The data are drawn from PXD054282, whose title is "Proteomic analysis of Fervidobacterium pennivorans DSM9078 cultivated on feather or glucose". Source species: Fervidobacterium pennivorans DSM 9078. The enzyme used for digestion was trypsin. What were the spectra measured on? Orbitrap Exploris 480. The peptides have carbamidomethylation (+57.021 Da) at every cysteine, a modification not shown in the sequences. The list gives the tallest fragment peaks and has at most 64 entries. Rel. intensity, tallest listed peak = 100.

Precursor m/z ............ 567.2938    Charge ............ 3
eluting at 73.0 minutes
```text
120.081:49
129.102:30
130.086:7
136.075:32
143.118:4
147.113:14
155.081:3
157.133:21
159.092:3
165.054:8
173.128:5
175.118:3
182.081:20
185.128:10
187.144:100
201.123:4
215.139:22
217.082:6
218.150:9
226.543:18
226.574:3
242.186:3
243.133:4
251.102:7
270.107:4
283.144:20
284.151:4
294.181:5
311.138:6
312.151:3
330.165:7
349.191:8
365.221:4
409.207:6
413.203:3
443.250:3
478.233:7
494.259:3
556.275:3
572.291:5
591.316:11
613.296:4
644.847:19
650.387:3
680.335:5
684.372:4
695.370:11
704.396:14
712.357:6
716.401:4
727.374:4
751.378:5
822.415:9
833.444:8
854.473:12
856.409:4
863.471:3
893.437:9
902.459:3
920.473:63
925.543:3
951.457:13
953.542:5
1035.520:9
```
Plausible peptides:
1) FYTPEELREIGFAK, 0.85
Modifications: none; Elemental formula: C80H118N18O23; Cleavages seen: 5 of 13; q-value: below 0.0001; Measured neutral mass: 1698.860 Da; Cleavage: one end was not made by the enzyme; Order not fixed by the main ion series: F1-Y2, P4-G11
Peak assignments: 120.081 is imm(F) | 129.102 is y1-18 | 130.086 is y1-17 | 136.075 is imm(Y) | 147.113 is y1 | 201.123 is y2-17 | 218.150 is y2 | 283.144 is a2 | 311.138 is b2 | 365.221 is y3 | 644.847 is y11^2+ | 695.370 is y12^2+